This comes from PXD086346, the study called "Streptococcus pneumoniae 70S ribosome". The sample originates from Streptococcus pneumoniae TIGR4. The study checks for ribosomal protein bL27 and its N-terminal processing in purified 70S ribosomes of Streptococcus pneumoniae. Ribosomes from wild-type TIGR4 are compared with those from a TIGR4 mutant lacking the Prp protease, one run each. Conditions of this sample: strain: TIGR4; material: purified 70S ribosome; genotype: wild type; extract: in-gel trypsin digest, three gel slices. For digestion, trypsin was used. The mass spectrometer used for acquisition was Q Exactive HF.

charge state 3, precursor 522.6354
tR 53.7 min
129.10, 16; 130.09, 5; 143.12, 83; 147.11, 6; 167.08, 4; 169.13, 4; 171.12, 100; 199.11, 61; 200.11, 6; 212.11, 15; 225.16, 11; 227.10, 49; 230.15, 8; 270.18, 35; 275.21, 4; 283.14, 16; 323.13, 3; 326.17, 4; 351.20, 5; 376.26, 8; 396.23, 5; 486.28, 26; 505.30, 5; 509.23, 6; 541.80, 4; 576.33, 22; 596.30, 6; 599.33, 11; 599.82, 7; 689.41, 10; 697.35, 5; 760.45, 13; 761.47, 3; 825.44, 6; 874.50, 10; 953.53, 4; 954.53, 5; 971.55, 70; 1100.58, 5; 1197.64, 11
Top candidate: AVVVPEPNALAETKK (secure)
Mods: none; Formula: C70H120N18O22; Error: +1.2 ppm; Source protein: Pneumococcal surface protein A (pspA, A0A0H2UMZ8); Location: 156-170; Species: Streptococcus pneumoniae; Neutral mass: 1564.884 Da; Stretches of unproven order: A1-V3
Assignments: 129.10 -> y1-H2O; 130.09 -> y1-NH3; 143.12 -> a2; 147.11 -> y1; 230.15 -> int TK; 270.18 -> b3; 275.21 -> y2; 283.14 -> int PNA; 326.17 -> int VPE; 376.26 -> y3; 486.28 -> y9++; 505.30 -> y4; 541.80 -> y10-H2O++; 576.33 -> y5; 596.30 -> int PNALAE; 599.33 -> y11++; 689.41 -> y6; 760.45 -> y7; 874.50 -> y8; 953.53 -> y9-H2O; 954.53 -> y9-NH3; 971.55 -> y9; 1100.58 -> y10; 1197.64 -> y11